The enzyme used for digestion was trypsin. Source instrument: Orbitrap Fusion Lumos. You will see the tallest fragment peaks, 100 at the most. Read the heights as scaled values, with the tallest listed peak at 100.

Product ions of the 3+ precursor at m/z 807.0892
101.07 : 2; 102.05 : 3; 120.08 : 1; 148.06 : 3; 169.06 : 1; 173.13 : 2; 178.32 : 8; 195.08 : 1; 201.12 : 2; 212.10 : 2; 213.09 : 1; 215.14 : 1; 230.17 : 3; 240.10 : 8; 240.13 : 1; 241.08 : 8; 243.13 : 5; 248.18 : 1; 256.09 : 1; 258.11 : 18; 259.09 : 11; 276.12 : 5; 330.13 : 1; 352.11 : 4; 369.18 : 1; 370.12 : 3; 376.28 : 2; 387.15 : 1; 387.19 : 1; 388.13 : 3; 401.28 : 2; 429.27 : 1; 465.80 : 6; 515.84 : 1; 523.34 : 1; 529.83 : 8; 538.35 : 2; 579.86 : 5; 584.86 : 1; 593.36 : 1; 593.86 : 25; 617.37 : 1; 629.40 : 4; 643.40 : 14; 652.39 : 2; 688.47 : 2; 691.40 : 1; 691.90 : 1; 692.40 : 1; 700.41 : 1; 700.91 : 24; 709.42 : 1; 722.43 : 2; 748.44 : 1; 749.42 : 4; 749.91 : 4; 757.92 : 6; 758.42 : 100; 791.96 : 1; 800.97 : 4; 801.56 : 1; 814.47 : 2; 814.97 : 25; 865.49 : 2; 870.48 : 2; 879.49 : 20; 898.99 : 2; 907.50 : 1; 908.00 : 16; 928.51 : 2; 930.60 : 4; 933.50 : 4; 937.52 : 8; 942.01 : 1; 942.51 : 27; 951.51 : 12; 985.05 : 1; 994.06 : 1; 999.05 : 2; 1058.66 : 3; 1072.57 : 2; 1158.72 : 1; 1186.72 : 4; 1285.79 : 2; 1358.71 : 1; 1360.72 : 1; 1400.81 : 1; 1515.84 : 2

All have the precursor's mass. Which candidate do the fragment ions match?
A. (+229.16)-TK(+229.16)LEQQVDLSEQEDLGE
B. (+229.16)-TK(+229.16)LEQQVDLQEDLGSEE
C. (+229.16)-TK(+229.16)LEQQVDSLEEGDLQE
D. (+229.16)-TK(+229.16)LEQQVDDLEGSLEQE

Pick D, (+229.16)-TK(+229.16)LEQQVDDLEGSLEQE.

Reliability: confident, 99%
Peak assignments: imm Q at 101.07, imm E at 102.05, y1 at 148.06, internal-SL-CO at 173.13, internal-SL at 201.12, internal-LE-CO at 215.14, intact tag at 230.17, internal-LE at 243.13, y2-H2O at 258.11, y2-NH3 at 259.09, y2 at 276.12, internal-VDD at 330.13, y3-H2O at 387.15, internal-LEGS at 387.19, y3-NH3 at 388.13, b3^2 at 401.28, b4^2 at 465.80, b5^2 at 529.83, b6-H2O^2 at 584.86, b6^2 at 593.86, b7^2 at 643.40, b2 at 688.47, b8-H2O^2 at 691.90, b8-NH3^2 at 692.40, b8^2 at 700.91, b9-H2O^2 at 749.42, b9-NH3^2 at 749.91, b9^2 at 758.42, b3 at 801.56, b10^2 at 814.97, b11-H2O^2 at 870.48, b11^2 at 879.49, b12-H2O^2 at 898.99, b12^2 at 908.00, b4 at 930.60, b13-H2O^2 at 942.51, b13^2 at 951.51, b14-H2O^2 at 999.05, b5 at 1058.66, b15^2 at 1072.57, a6 at 1158.72, b6 at 1186.72, b7 at 1285.79, b8 at 1400.81, b9 at 1515.84